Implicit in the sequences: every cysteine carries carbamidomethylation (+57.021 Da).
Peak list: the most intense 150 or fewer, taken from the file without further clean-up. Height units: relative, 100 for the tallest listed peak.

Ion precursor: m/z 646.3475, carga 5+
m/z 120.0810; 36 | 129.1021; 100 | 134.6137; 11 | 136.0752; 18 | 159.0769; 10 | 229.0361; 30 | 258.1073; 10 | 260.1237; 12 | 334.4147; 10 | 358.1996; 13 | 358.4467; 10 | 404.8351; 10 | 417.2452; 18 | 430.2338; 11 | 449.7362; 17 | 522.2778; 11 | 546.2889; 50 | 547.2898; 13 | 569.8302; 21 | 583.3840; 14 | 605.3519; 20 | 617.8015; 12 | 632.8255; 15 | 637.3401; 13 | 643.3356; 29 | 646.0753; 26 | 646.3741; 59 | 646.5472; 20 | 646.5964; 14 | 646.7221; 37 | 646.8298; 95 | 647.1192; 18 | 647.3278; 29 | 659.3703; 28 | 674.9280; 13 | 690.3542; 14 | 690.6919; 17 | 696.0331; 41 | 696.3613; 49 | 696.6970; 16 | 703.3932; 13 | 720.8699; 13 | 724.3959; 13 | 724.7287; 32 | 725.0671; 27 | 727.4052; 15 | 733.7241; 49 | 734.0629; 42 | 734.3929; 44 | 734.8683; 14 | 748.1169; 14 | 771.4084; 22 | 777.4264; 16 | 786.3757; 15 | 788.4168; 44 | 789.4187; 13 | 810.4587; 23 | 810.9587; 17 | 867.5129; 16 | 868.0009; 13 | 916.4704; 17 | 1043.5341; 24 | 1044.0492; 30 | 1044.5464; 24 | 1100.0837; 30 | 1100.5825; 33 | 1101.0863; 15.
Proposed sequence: KTLLDTEDKLKGAREENSGLLQELEELR
Est. probability: 90%
Other possibilities: none
Calculated monoisotopic mass: 3226.7045 Da; Mass error: -1.0 ppm; Bonds covered: 8 of 27; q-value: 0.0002; Protein: CAP-Gly domain-containing linker protein 1 (CLIP1, P30622); Protein positions: 1049-1076; Species: Homo sapiens; Precursor neutral mass: 3226.701 Da
Fragment annotation: 417.25: y3+, 449.74: b8-H2O++, 546.29: y4+, 547.29: y4+ M+1, 659.37: y5+, 696.03: b19+++, 696.36: b19+++ M+1, 696.70: b19+++ M+2, 733.72: b20+++, 734.06: b20+++ M+1, 734.39: b20+++ M+2, 771.41: b21+++, 788.42: y6+, 789.42: y6+ M+1, 916.47: b8+, 1043.53: b19++, 1100.08: b20++, 1100.58: b20++ M+1, 1101.09: b20++ M+2

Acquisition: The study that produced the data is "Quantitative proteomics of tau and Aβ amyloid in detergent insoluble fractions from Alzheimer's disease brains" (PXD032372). The biological material was derived from Homo sapiens. The sample: material: frontal cortex; clinical group: Alzheimer's disease. The protease here was Lys-N. The measurements used Orbitrap Eclipse as the mass spectrometer and HCD for fragmentation.